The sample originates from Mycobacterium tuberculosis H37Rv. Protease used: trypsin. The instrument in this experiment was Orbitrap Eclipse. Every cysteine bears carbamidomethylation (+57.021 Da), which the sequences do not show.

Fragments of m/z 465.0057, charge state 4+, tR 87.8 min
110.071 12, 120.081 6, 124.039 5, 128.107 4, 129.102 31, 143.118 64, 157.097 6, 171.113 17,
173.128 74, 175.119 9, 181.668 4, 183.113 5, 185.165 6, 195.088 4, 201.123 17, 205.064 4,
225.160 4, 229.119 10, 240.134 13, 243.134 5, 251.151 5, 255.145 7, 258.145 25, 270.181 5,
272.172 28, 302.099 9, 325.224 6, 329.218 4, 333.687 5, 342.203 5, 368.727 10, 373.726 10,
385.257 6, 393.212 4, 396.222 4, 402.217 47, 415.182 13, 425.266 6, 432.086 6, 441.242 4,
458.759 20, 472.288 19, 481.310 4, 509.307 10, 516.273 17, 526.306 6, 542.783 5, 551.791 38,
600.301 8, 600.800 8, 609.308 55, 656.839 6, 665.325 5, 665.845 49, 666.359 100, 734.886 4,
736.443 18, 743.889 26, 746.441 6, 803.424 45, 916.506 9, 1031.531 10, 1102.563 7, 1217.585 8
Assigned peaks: 175.12 is y1 +R, 272.17 is y2 +P, 385.26 is y3 +I, 472.29 is y4 +S, 666.36 is y6 +GH, 333.69 is y6++, 803.42 is y7 +H, 402.22 is y7++, 916.51 is y8 +I, 458.76 is y8++, 1031.53 is y9 +D, 516.27 is y9++, 1102.56 is y10 +A, 551.79 is y10++, 609.31 is y11++ +D, 665.85 is y12++ +L, 743.89 is y14++ +GV, 171.11 is b2 +GL, 258.15 is b3 +S, 255.15 is y2-NH3, 393.21 is y7-H2O++, 542.78 is y10-H2O++, 600.30 is y11-H2O++, 656.84 is y12-H2O++, 734.89 is y14-H2O++, 240.13 is b3-H2O, 509.31 is b6-H2O, 143.12 is a2, 129.10 is internal GV-CO, 157.10 is internal GV, 173.13 is internal LS-CO, 183.11 is internal LS-H2O, 195.09 is internal HG, 201.12 is internal LS, 229.12 is internal LD, 251.15 is internal IH, 270.18 is internal IGV, 302.10 is internal DAD, 415.18 is internal LDAD, 110.07 is imm H, 600.80 is y11-H2O++ isotope
Candidate peptides:
1. GLSIGVLDADIHGHSIPR (secure)
Modifications: none | Molecular formula: C81H133N25O25 | Precursor mass error: +1.7 ppm